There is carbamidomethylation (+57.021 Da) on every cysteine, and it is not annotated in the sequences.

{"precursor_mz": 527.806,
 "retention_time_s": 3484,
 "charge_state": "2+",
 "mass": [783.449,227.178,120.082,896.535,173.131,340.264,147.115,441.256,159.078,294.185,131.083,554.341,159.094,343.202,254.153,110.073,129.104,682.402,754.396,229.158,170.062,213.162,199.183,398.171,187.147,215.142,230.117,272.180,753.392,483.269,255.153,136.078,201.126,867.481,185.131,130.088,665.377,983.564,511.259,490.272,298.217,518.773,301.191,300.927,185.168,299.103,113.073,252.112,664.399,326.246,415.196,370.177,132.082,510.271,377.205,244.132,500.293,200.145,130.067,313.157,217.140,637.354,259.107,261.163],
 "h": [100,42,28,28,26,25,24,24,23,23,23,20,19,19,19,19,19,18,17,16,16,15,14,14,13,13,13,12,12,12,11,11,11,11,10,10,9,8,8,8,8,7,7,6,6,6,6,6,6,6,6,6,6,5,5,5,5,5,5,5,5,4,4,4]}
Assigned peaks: y1 147.115, y2 294.185, y3 441.256, y4 554.341, y5 682.402, y6 783.449, y7 896.535, y8 983.564, b2 159.078, y1-H2O 129.104, y1-NH3 130.088, y5-NH3 665.377, b3-H2O 254.153, a2 131.083, SI-CO internal 173.131, IT-CO internal 187.147, SI internal 201.126, IT internal 215.142, TQ internal 230.117, LF internal 261.163, ITQ internal 343.202, TQLF internal 490.272, imm. F 120.082
Assignment: ASITQLFFK, 99%
Mods: none
Chemical formula: C51H79N11O13
Calculated monoisotopic mass: 1053.5859 Da
Share of listed intensity explained: 54%
Bond coverage: 8 of 8
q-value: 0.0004
From protein: Type II CAAX endopeptidase family protein (RAK27_00430, A0AAW9JL54)
Location: 144-152
Order taken from the database: none

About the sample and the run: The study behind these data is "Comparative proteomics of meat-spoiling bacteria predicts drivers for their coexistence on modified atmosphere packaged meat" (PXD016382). Experimental condition: material: bacterial cells; medium: meat simulation medium; time: exponential growth phase. For digestion, trypsin was used. The peptide ions were fragmented by HCD; the mass spectrometer was Q Exactive HF-X.